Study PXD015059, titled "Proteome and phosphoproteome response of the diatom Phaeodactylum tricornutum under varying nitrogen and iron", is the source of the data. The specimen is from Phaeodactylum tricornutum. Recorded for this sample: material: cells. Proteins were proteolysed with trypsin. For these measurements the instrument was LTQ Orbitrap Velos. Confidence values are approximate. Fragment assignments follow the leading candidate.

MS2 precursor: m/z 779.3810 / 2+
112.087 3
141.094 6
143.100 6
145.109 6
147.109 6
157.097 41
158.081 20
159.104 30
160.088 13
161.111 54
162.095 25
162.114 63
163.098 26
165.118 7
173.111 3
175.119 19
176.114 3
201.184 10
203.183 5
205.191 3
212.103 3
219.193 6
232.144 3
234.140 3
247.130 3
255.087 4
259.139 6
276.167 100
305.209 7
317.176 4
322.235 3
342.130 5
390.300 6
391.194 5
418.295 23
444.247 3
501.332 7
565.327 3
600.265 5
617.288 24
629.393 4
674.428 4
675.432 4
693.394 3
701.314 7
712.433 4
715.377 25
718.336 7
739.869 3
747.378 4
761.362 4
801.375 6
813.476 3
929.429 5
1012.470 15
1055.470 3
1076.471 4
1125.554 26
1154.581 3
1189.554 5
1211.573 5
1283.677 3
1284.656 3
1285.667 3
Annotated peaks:
112.09,imm. R-NH3
175.12,y1
259.14,y2-NH3
276.17,y2
342.13,PED internal
390.30,a1
391.19,y3
418.30,b1
501.33,b2-CH4SO
565.33,b2
600.27,y5-NH3
617.29,y5
629.39,b3-CH4SO
693.39,b3
701.31,y6-NH3
718.34,y6
747.38,prec-CH4SO++
801.38,y7-CH4SO
929.43,y8-CH4SO
1076.47,y9-CH4SO
Best match: (itraq8)-LM(ox)QM(ox)TPEDTR
Match confidence: 99%
Modified residues: an iTRAQ 8-plex tag on the N-terminus, oxidation on M2 and oxidation on M4
Theoretical neutral mass: 1556.7481 Da
Matched intensity: 34%
Bond coverage: 8 of 9
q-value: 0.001
Source protein: Ribulose-1,5-bisphosphate carboxylase/oxygenase small subunit N-methyltransferase I (rbcMT, B5Y418)
Residues: 430-439